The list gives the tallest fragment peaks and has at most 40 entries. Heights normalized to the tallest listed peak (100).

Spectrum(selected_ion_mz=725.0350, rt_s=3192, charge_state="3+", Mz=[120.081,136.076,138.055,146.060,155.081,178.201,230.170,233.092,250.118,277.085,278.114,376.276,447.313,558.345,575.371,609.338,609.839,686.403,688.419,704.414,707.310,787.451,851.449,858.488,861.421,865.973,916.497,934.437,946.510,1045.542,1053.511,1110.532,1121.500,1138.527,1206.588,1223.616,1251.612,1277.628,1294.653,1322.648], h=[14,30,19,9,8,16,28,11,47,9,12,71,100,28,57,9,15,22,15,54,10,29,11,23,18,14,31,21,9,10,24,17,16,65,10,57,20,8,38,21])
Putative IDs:
* NYTGDRLNFGLAM[+15.9949]EQAK[+229.1629] (prob. 99%)
Theoretical neutral mass: 2172.0836 Da; Taxon: Mus musculus; Order not fixed by the main ion series: N1-Y2, T3-R6, L7-N8, F9-G10
Assigned peaks: imm. F (120.081), imm. Y (136.076), whole tag (230.170), a2+ (250.118), int M[+15.9949]E (277.085), b2+ (278.114), y1+ (376.276), y2+ (447.313), y3-NH3+ (558.345), y3+ (575.371), y4-H2O+ (686.403), y4+ (704.414), b6+ (707.310), y5-CH4SO+ (787.451), y5+ (851.449), y6-CH4SO+ (858.488), b8+ (934.437), a10+ (1110.532), b10-NH3+ (1121.500), b10+ (1138.527), a11+ (1223.616), b11+ (1251.612), a12+ (1294.653), b12+ (1322.648)

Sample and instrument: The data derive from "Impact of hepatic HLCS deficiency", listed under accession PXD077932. The biological material was derived from Mus musculus. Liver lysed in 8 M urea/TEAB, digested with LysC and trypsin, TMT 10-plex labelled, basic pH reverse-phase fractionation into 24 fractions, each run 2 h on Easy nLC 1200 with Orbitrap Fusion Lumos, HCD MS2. Experimental condition: run type: fraction series; material: liver; genotype: Hlcs floxed; time: 24 h fasted; tmt mix: eGFP-injected control and iCre-injected Hlcs liver knockout; fraction: 16. Protease for the digest: trypsin. Instrument: Orbitrap Fusion Lumos, HCD.